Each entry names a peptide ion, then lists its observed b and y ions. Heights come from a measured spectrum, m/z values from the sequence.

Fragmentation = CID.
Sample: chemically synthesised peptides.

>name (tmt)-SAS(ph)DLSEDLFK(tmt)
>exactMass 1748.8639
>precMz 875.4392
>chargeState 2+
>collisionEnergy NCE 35
peak_mz, height %, Ion
317.202, 7, b1
376.276, 47, y1
388.239, 11, b2
440.753, 3, y5++
484.269, 1, y6++
523.344, 20, y2
540.811, 3, y7++
555.238, 4, b3
598.324, 2, y8++
636.428, 100, y3
670.265, 55, b4
681.823, 3, y9++
717.342, 10, y10++
751.455, 31, y4
783.349, 28, b5
880.498, 9, y5
967.530, 31, y6
999.423, 9, b7
1080.614, 86, y7
1114.450, 33, b8
1195.641, 39, y8
1227.534, 9, b9
1362.639, 4, y9
1374.603, 14, b10
1433.676, 3, y10

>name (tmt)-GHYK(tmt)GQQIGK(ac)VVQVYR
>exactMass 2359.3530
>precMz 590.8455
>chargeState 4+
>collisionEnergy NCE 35
peak_mz, height %, Ion
332.692, 2, y5++
338.182, 5, y2
377.222, 4, b6+++
419.908, 39, b7+++
424.251, 2, b2
437.251, 7, y3
457.603, 36, b8+++
467.279, 3, y7++
472.790, 2, b4++
476.610, 14, b9+++
495.790, 2, y8++
501.300, 1, b5++
533.312, 100, b10+++
552.332, 3, y9++
565.309, 25, y4
566.335, 74, b11+++
599.358, 7, b12+++
629.359, 17, b7++
642.044, 13, b13+++
664.378, 31, y5
675.067, 12, b14+++
685.901, 19, b8++
714.412, 6, b9++
729.421, 2, b15+++
763.446, 20, y6
799.464, 22, b10++
848.999, 18, b11++
898.533, 3, b12++
933.552, 4, y7
990.573, 14, y8

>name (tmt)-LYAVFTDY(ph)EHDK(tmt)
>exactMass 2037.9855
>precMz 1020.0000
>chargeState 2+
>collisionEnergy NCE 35
peak_mz, height %, Ion
343.254, 29, b1
376.276, 85, y1
491.303, 15, y2
506.318, 59, b2
577.355, 87, b3
628.362, 30, y3
676.423, 100, b4
682.292, 2, y8++
731.826, 5, y9++
757.404, 12, y4
767.345, 3, y10++
774.852, 2, b10++
823.492, 51, b5
832.366, 3, b11++
848.877, 10, y11++
924.539, 23, b6
1000.434, 66, y5
1039.566, 69, b7
1115.461, 28, y6
1216.508, 48, y7
1282.596, 7, b8
1363.577, 68, y8
1411.638, 17, b9
1462.645, 27, y9
1533.682, 20, y10
1548.697, 8, b10
1663.724, 42, b11
1696.746, 17, y11

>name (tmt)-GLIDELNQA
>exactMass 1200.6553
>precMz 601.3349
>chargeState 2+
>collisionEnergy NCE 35
peak_mz, height %, Ion
218.114, 10, y2
332.156, 18, y3
400.276, 5, b2
445.241, 6, y4
513.360, 42, b3
574.283, 5, y5
628.387, 15, b4
689.310, 8, y6
757.429, 58, b5
870.513, 100, b6
984.556, 44, b7

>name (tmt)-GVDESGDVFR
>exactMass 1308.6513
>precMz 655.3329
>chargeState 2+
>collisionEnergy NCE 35
peak_mz, height %, Ion
287.192, 4, b1
322.187, 2, y2
386.260, 8, b2
421.256, 76, y3
501.287, 61, b3
536.283, 1, y4
593.304, 2, y5
630.330, 17, b4
680.336, 19, y6
717.362, 3, b5
774.383, 2, b6
809.379, 49, y7
889.410, 100, b7
924.406, 7, y8
988.478, 16, b8
1023.474, 2, y9
1135.547, 12, b9

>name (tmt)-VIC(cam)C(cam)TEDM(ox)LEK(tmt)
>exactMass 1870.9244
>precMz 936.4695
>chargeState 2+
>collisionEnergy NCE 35
peak_mz, height %, Ion
329.239, 20, b1
376.276, 20, y1
442.323, 20, b2
765.438, 60, y4
1107.501, 100, b7
1430.616, 20, y9
1496.663, 40, b10
1543.700, 20, y10

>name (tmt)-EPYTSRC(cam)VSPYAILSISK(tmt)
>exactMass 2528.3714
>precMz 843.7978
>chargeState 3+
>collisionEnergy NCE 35
peak_mz, height %, Ion
332.216, 2, y4++
359.213, 12, b1
376.276, 7, y1
456.266, 100, b2
463.308, 15, y2
482.258, 2, b6++
576.392, 8, y3
611.808, 2, b8++
619.329, 2, b3
654.392, 3, y10++
655.324, 3, b9++
663.424, 25, y4
720.377, 2, b4
776.508, 18, y5
785.382, 13, b11++
807.409, 5, b5
820.901, 30, b12++
877.443, 30, b13++
889.592, 5, y6
933.985, 27, b14++
956.032, 2, y15++
960.629, 5, y7
963.510, 3, b6
977.501, 13, b15++
1034.043, 2, b16++
1077.559, 8, b17++
1086.090, 43, y17++
1220.745, 3, y9
1309.641, 2, b9

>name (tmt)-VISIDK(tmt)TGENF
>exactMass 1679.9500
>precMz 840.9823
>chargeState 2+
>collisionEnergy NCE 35
peak_mz, height %, Ion
329.239, 33, b1
442.323, 25, b2
529.355, 18, b3
557.865, 20, b6++
567.241, 3, y5
608.389, 14, b7++
636.900, 9, b8++
642.439, 9, b4
676.867, 2, y10++
701.421, 56, b9++
757.466, 100, b5
758.443, 75, b10++
924.499, 97, y6
1039.526, 28, y7
1114.724, 5, b6
1152.610, 12, y8
1215.771, 2, b7
1239.642, 44, y9
1272.793, 1, b8
1352.726, 42, y10
1401.835, 1, b9

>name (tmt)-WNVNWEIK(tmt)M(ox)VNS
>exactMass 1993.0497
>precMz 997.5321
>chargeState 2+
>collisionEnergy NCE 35
peak_mz, height %, Ion
416.250, 18, b1
530.292, 27, b2
629.361, 27, b3
743.404, 27, b4
764.937, 100, b8++
823.455, 18, y5
838.455, 45, b9++
887.989, 73, b10++
929.483, 27, b5
936.539, 27, y6
945.011, 64, b11++
1058.526, 45, b6
1065.581, 9, y7
1171.610, 27, b7
1251.661, 9, y8
1365.703, 18, y9
1578.815, 9, y11

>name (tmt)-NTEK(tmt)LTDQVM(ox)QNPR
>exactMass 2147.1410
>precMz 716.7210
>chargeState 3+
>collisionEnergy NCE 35
peak_mz, height %, Ion
522.826, 6, b5++
573.350, 12, b6++
574.303, 6, b3
630.864, 100, b7++
744.427, 12, b9++
888.436, 18, y7
938.996, 12, b12++
987.522, 6, b13++